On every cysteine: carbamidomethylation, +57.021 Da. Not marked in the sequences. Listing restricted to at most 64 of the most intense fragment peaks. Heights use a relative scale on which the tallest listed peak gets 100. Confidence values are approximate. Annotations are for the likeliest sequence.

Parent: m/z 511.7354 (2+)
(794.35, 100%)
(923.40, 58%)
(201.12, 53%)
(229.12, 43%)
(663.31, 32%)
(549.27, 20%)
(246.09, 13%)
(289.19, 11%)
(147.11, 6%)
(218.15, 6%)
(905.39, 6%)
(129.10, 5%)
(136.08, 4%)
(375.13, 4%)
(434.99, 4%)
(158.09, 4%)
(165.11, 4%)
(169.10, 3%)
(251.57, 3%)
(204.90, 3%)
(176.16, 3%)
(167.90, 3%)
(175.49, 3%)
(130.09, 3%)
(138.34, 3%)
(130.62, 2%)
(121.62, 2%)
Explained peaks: 147.11 = y1; 218.15 = y2; 289.19 = y3; 549.27 = y5; 663.31 = y6; 794.35 = y7; 923.40 = y8; 229.12 = b2; 129.10 = y1-18; 130.09 = y1-17; 905.39 = y8-18; 201.12 = a2; 246.09 = internal MN; 375.13 = internal EMN
Top candidate: VEMNMEAAK
Confidence in the match: secure, 99%
Close rivals: n/a
Theoretical neutral mass: 1021.4573 Da
Share of listed intensity explained: 90%
Backbone bonds with an ion: 7 of 8

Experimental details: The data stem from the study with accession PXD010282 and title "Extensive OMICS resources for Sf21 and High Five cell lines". The study covers Spodoptera frugiperda and Trichoplusia ni. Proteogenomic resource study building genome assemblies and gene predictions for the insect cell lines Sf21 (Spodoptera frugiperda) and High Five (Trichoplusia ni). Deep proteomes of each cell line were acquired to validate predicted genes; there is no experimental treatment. Recorded for this sample: strain: High Five; material: cells; extract: tryptic peptides, high pH reversed-phase prefractionated; method: MaxQuant Andromeda peak list, HCD FTMS. Protease for the digest: trypsin. Charge deconvolution was applied to those fragments whose charge was readable.